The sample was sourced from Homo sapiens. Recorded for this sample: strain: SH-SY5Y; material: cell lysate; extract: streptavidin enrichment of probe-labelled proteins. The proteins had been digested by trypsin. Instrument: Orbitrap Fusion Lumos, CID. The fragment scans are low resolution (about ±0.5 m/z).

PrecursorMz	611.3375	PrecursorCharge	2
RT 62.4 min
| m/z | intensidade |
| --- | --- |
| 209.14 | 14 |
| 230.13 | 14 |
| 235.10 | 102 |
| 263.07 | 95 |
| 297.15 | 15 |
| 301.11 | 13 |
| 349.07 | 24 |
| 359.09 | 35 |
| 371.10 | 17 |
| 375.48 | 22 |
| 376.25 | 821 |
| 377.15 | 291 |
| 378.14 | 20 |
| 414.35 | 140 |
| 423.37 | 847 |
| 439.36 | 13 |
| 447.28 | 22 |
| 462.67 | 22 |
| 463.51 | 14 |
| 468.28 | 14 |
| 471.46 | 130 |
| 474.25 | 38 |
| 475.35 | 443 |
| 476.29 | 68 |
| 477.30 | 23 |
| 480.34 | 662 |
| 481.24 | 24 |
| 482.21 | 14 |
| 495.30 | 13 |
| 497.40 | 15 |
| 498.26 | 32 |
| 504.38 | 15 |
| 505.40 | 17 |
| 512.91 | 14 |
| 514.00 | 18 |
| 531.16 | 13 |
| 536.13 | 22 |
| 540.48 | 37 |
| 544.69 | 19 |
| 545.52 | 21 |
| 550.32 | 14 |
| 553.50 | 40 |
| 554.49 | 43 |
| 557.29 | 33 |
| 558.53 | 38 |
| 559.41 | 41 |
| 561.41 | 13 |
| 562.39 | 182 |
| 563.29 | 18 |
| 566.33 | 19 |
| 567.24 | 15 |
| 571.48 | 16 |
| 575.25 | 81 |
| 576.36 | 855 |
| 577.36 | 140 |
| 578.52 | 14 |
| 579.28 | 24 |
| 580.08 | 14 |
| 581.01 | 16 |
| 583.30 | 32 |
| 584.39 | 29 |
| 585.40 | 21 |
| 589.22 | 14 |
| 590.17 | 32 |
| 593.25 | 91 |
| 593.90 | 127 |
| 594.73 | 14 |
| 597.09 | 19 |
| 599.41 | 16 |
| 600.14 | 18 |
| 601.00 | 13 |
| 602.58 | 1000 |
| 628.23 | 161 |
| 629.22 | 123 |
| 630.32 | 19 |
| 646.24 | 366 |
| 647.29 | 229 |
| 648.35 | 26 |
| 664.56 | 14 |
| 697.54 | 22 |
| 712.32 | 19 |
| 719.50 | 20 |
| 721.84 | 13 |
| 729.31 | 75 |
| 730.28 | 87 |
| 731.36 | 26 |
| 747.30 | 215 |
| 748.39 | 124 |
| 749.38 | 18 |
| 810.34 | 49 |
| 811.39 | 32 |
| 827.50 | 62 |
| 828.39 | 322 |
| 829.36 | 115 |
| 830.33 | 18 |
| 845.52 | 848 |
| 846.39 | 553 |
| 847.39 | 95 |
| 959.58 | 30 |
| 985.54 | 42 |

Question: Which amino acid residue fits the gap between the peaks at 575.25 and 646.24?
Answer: gap=70.99; residue=alanine (A); residue mass=71.04

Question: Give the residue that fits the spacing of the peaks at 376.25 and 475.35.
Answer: Subtraction gives 99.10, which matches the residue mass of valine (V) (99.07).

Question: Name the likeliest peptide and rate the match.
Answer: DFNPTATVK[TMT6plex] - 99%

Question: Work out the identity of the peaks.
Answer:
ion	m/z
a2	235.10
b2	263.07
a3	349.07
b3-18	359.09
y1	376.25
b3	377.15
b3 isotope	378.14
y6-18^2	414.35
y6^2	423.37
y7-18^2	471.46
b4	474.25
y2	475.35
y2 isotope	476.29
y7^2	480.34
b5-18	557.29
y3-17	559.41
b5	575.25
y3	576.36
y3 isotope	577.36
precursor-18^2	602.58
b6-18	628.23
b6	646.24
b7-18	729.31
b7-17	730.28
b7	747.30
y6-18	827.50
b8-18	828.39
y6	845.52
y7	959.58